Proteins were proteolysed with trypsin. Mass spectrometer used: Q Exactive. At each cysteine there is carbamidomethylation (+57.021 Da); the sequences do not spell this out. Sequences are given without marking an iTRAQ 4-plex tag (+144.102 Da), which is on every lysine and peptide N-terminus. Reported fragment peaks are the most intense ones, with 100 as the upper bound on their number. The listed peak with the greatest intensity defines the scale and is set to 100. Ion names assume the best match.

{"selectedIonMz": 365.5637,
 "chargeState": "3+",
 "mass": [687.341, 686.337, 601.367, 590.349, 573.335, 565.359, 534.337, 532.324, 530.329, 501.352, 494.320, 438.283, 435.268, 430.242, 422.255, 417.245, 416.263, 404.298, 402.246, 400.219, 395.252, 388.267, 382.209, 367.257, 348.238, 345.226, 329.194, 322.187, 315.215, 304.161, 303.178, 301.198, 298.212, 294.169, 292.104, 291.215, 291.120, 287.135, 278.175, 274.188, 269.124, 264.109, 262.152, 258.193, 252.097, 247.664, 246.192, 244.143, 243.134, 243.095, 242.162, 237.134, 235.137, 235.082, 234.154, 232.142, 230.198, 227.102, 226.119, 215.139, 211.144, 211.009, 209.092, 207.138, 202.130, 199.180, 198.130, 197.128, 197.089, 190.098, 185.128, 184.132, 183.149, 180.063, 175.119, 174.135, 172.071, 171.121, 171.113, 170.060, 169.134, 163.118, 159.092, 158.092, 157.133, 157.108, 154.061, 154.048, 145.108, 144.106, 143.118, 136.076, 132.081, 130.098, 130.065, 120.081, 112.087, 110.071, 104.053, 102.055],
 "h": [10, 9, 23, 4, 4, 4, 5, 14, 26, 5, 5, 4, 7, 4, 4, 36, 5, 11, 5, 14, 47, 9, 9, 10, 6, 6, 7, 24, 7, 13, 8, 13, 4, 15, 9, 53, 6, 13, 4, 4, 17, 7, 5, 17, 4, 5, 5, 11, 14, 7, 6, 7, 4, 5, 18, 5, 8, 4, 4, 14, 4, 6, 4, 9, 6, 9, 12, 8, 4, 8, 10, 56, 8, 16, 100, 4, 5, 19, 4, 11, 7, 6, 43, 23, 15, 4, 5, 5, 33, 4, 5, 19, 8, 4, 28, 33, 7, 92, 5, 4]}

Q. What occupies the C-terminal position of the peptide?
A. R (arginine).

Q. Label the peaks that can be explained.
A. 175.119 -> y1+ | 304.161 -> y2+ | 417.245 -> y3+ | 530.329 -> y4+ | 601.367 -> y5+ | 258.193 -> b1+ | 395.252 -> b2+ | 198.130 -> b2++ | 494.320 -> b3+ | 247.664 -> b3++ | 565.359 -> b4+ | 157.108 -> y1-H2O+ | 158.092 -> y1-NH3+ | 287.135 -> y2-NH3+ | 400.219 -> y3-NH3+ | 230.198 -> a1+ | 367.257 -> a2+ | 298.212 -> int AIL | 102.055 -> E immonium | 110.071 -> H immonium | 112.087 -> R-NH3 immonium | 145.108 -> intact tag

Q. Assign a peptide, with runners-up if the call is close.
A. LHVAILER, probability 0.99

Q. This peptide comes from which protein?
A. Plectin (Plec, Q9QXS1), residues 521 to 528.

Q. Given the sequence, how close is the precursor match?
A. The error is -3.4 ppm, given a calculated m/z of 365.5649.

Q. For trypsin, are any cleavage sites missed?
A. None present.

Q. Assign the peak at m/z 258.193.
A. The ion b1+ accounts for m/z 258.193: the first residue (L), charge 1+.